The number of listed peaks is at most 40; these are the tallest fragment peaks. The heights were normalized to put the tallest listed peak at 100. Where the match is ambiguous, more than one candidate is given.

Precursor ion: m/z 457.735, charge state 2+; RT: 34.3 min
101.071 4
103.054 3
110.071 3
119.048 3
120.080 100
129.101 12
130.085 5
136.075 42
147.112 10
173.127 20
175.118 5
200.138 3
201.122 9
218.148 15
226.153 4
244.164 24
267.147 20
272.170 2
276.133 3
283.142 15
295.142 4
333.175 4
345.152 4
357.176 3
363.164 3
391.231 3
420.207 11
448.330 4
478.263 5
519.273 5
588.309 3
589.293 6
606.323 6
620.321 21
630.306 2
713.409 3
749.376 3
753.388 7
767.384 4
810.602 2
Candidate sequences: {"FFTVSDAK": 0.99}
PTMs: none
Calculated mass: 913.4545 Da
Matched intensity: 56%
Fragment annotation:
immonium F	120.08
y6	620.32
a2	267.15
y2	218.15
y1-H2O	129.10
y4	420.21
y1	147.11
y2-NH3	201.12
y1-NH3	130.09
y5	519.27
y3	333.18
y7	767.38
b2	295.14
y2-H2O	200.14
y7-H2O	749.38

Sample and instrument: The protease used was trypsin. Mass spectrometer used: Q Exactive HF-X.